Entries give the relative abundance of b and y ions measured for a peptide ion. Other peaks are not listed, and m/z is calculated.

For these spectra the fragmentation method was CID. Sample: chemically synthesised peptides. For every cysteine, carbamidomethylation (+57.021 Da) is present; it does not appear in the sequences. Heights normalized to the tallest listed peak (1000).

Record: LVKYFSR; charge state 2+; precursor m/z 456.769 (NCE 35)
175.119 <11> <y1>,
213.160 <108> <b2>,
262.151 <25> <y2>,
286.645 <2> <y4^2>,
326.197 <1> <b5^2>,
341.255 <33> <b3>,
350.692 <1000> <y5^2>,
369.713 <2> <b6^2>,
400.227 <202> <y6^2>,
409.219 <240> <y3>,
504.318 <108> <b4>,
572.283 <927> <y4>,
651.386 <14> <b5>,
700.378 <812> <y5>,
738.419 <13> <b6>,
799.446 <40> <y6>

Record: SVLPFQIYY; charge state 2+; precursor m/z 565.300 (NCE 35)
182.081 <333> <y1>,
187.108 <125> <b2>,
300.192 <348> <b3>,
345.145 <542> <y2>,
397.245 <31> <b4>,
458.229 <586> <y3>,
544.313 <663> <b5>,
586.287 <192> <y4>,
672.372 <639> <b6>,
733.356 <50> <y5>,
785.456 <680> <b7>,
830.408 <704> <y6>,
948.519 <1000> <b8>

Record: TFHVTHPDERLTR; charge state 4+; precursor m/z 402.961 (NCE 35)
175.119 <16> <y1>,
182.455 <2> <y4^3>,
195.129 <2> <y3^2>,
225.470 <3> <y5^3>,
243.129 <4> <b4^2>,
249.123 <62> <b2>,
273.180 <29> <y4^2>,
274.142 <9> <b7^3>,
276.167 <9> <y2>,
293.653 <2> <b5^2>,
296.163 <268> <y7^3>,
337.701 <656> <y5^2>,
341.849 <38> <y8^3>,
355.498 <9> <b9^3>,
362.182 <76> <b6^2>,
386.182 <59> <b3>,
395.214 <40> <y6^2>,
410.709 <2> <b7^2>,
443.741 <286> <y7^2>,
445.226 <43> <b11^3>,
454.241 <1000> <y11^3>,
468.222 <345> <b8^2>,
478.909 <6> <b12^3>,
485.251 <18> <b4>,
503.264 <36> <y12^3>,
512.270 <26> <y8^2>,
532.743 <9> <b9^2>,
545.352 <6> <y4>,
562.794 <69> <y9^2>,
586.298 <10> <b5>,
610.794 <1> <b10^2>,
612.328 <49> <y10^2>,
667.336 <1> <b11^2>,
674.394 <3> <y5>,
723.357 <20> <b6>,
789.421 <1> <y6>,
886.474 <1> <y7>

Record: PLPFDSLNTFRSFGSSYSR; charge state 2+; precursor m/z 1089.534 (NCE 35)
308.197 <6> <b3>,
425.214 <21> <y3>,
455.265 <3> <b4>,
512.246 <13> <y4>,
570.292 <13> <b5>,
599.278 <20> <y5>,
644.838 <17> <b11^2>,
647.812 <23> <y11^2>,
656.300 <23> <y6>,
657.324 <13> <b6>,
688.354 <9> <b12^2>,
761.376 <34> <y13^2>,
770.408 <15> <b7>,
790.399 <8> <b14^2>,
803.368 <60> <y7>,
804.892 <1000> <y14^2>,
833.915 <5> <b15^2>,
862.405 <35> <y15^2>,
884.451 <30> <b8>,
890.400 <136> <y8>,
935.940 <29> <y16^2>,
984.466 <137> <y17^2>,
985.499 <18> <b9>,
1041.008 <54> <y18^2>,
1046.501 <148> <y9>,
1132.567 <11> <b10>,
1193.570 <16> <y10>,
1288.668 <44> <b11>,
1294.617 <18> <y11>,
1375.700 <15> <b12>,
1408.660 <16> <y12>,
1579.790 <38> <b14>,
1608.776 <25> <y14>,
1666.822 <9> <b15>,
1753.854 <10> <b16>,
1870.872 <3> <y16>,
1916.918 <9> <b17>,
1967.925 <2> <y17>

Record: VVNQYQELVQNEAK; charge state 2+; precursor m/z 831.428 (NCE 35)
313.187 <35> <b3>,
347.193 <45> <y3>,
441.246 <74> <b4>,
461.235 <334> <y4>,
589.294 <789> <y5>,
604.309 <224> <b5>,
611.309 <11> <y10^2>,
675.338 <23> <y11^2>,
688.362 <511> <y6>,
732.360 <1000> <y12^2>,
732.367 <1000> <b6>,
781.894 <43> <y13^2>,
801.446 <321> <y7>,
861.410 <112> <b7>,
930.489 <370> <y8>,
974.494 <370> <b8>,
1058.548 <546> <y9>,
1073.563 <577> <b9>,
1201.621 <208> <b10>,
1221.611 <400> <y10>,
1315.664 <63> <b11>,
1349.670 <114> <y11>,
1444.707 <121> <b12>,
1463.713 <88> <y12>,
1515.744 <109> <b13>,
1562.781 <3> <y13>

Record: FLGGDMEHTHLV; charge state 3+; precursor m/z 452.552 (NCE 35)
231.170 <9> <y2>,
235.142 <17> <y4^2>,
261.160 <101> <b2>,
318.181 <13> <b3>,
368.193 <5> <y6^2>,
368.229 <5> <y3>,
375.203 <27> <b4>,
444.189 <47> <b8^2>,
469.277 <20> <y4>,
491.227 <5> <y8^2>,
519.737 <12> <y9^2>,
548.248 <1000> <y10^2>,
563.243 <17> <b10^2>,
604.790 <80> <y11^2>,
606.336 <10> <y5>,
619.785 <37> <b11^2>,
621.270 <13> <b6>,
735.378 <3> <y6>,
750.313 <6> <b7>,
866.419 <3> <y7>,
887.372 <1> <b8>,
981.446 <1> <y8>,
1125.478 <1> <b10>

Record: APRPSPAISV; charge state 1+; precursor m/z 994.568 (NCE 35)
318.202 <6> <y3>,
325.198 <199> <b3>,
389.239 <3> <y4>,
422.251 <27> <b4>,
486.292 <203> <y5>,
509.283 <106> <b5>,
573.324 <11> <y6>,
606.336 <27> <b6>,
670.377 <304> <y7>,
677.373 <123> <b7>,
790.457 <199> <b8>,
826.478 <1000> <y8>,
877.489 <319> <b9>,
923.531 <73> <y9>

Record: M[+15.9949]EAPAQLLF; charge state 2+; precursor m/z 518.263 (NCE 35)
166.086 <261> <y1>,
277.085 <60> <b2>,
279.170 <246> <y2>,
348.122 <134> <b3>,
392.254 <221> <y3>,
445.175 <145> <b4>,
591.350 <10> <y5>,
644.271 <391> <b6>,
688.403 <151> <y6>,
757.355 <1000> <b7>,
759.440 <9> <y7>,
870.439 <524> <b8>,
888.483 <13> <y8>

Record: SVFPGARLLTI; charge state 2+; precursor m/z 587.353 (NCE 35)
187.108 <47> <b2>,
233.150 <92> <y2>,
308.213 <1> <y5^2>,
334.176 <157> <b3>,
343.732 <1> <y6^2>,
346.234 <10> <y3>,
358.198 <2> <b7^2>,
372.242 <2> <y7^2>,
414.740 <3> <b8^2>,
420.769 <621> <y8^2>,
431.229 <12> <b4>,
459.318 <10> <y4>,
471.282 <25> <b9^2>,
488.250 <13> <b5>,
494.303 <1000> <y9^2>,
521.806 <150> <b10^2>,
543.837 <10> <y10^2>,
559.287 <44> <b6>,
615.419 <23> <y5>,
686.456 <12> <y6>,
715.389 <18> <b7>,
743.477 <29> <y7>,
828.473 <19> <b8>,
840.530 <562> <y8>,
941.557 <187> <b9>,
987.599 <82> <y9>,
1042.604 <12> <b10>

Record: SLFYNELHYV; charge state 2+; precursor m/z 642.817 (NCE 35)
201.123 <69> <b2>,
281.150 <83> <y2>,
348.192 <162> <b3>,
418.208 <217> <y3>,
469.224 <35> <y7^2>,
502.745 <10> <b8^2>,
511.255 <610> <b4>,
531.293 <169> <y4>,
542.759 <1000> <y8^2>,
584.277 <184> <b9^2>,
599.301 <53> <y9^2>,
625.298 <644> <b5>,
660.335 <117> <y5>,
754.341 <46> <b6>,
774.378 <314> <y6>,
867.425 <48> <b7>,
937.441 <428> <y7>,
1004.484 <109> <b8>,
1084.510 <466> <y8>,
1167.547 <31> <b9>

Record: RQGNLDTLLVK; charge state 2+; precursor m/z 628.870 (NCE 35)
246.181 <155> <y2>,
285.161 <19> <b5^2>,
285.167 <19> <b2>,
287.202 <3> <y5^2>,
342.188 <4> <b3>,
359.265 <109> <y3>,
393.199 <48> <b7^2>,
449.741 <188> <b8^2>,
456.231 <18> <b4>,
458.279 <5> <y8^2>,
472.349 <53> <y4>,
486.790 <9> <y9^2>,
506.283 <185> <b9^2>,
555.817 <67> <b10^2>,
569.315 <47> <b5>,
573.397 <690> <y5>,
684.342 <858> <b6>,
688.424 <18> <y6>,
785.390 <157> <b7>,
801.508 <15> <y7>,
898.474 <608> <b8>,
915.551 <52> <y8>,
972.572 <28> <y9>,
1011.558 <1000> <b9>,
1100.631 <46> <y10>,
1110.627 <620> <b10>

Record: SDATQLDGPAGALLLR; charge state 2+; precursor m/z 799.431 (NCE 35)
274.103 <16> <b3>,
288.203 <138> <y2>,
375.151 <49> <b4>,
401.287 <204> <y3>,
434.274 <7> <y9^2>,
503.210 <123> <b5>,
514.371 <229> <y4>,
548.330 <25> <y11^2>,
585.408 <120> <y5>,
612.359 <65> <y12^2>,
616.294 <271> <b6>,
642.430 <328> <y6>,
698.401 <167> <y14^2>,
713.467 <124> <y7>,
731.321 <524> <b7>,
788.342 <217> <b8>,
810.520 <413> <y8>,
867.541 <900> <y9>,
885.395 <40> <b9>,
956.432 <189> <b10>,
982.568 <1000> <y10>,
1013.453 <76> <b11>,
1084.491 <224> <b12>,
1095.652 <423> <y11>,
1197.575 <179> <b13>,
1223.711 <100> <y12>,
1310.659 <136> <b14>,
1324.758 <10> <y13>,
1395.795 <6> <y14>,
1423.743 <238> <b15>